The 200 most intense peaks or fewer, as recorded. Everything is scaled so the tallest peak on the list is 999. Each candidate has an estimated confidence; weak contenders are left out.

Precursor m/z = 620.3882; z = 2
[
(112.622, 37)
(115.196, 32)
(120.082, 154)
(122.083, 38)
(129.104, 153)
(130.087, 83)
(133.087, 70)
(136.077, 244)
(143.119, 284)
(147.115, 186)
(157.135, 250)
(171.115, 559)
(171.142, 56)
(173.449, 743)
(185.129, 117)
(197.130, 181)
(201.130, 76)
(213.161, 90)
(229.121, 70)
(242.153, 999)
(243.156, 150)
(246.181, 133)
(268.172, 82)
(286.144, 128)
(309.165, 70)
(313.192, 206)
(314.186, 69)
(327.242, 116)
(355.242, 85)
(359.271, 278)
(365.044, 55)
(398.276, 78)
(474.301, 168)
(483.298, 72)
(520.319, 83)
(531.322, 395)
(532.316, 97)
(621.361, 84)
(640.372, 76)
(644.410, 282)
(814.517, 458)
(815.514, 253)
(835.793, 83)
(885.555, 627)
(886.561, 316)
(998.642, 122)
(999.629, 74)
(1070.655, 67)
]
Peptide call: GLAIAGLIGN(deam)LVK 99%
Mods: deamidation on N10
Theoretical neutral mass: 1238.7598 Da
Error: +1.6 ppm
Share of listed intensity explained: 68%
Source protein: L-serine ammonia-lyase (sdaA, D5RCJ4)
Organism: Fusobacterium nucleatum
Precursor neutral mass: 1238.762 Da
Identified fragments: 147.115 -> y1 +K, 246.181 -> y2 +V, 359.271 -> y3 +L, 474.301 -> y4 +N(deam), 531.322 -> y5 +G, 644.410 -> y6 +I, 814.517 -> y8 +GL, 885.555 -> y9 +A, 998.642 -> y10 +I, 171.115 -> b2 +GL, 242.153 -> b3 +A, 355.242 -> b4 +I, 483.298 -> b6 +AG, 129.104 -> y1-H2O, 130.087 -> y1-NH3, 143.119 -> a2, 327.242 -> a4, 213.161 -> internal-LV, 229.121 -> internal-N(deam)L, 286.144 -> internal-IGN(deam), 313.192 -> internal-AIAG, 243.156 -> b3 M+1, 815.514 -> y8 M+1, 886.561 -> y9 M+1

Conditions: The biological source of the sample is Fusobacterium nucleatum subsp. nucleatum ATCC 23726. Sample conditions: strain: ATCC 23726. Proteins were cut into peptides with trypsin. Which instrument and fragmentation? Orbitrap Fusion and HCD.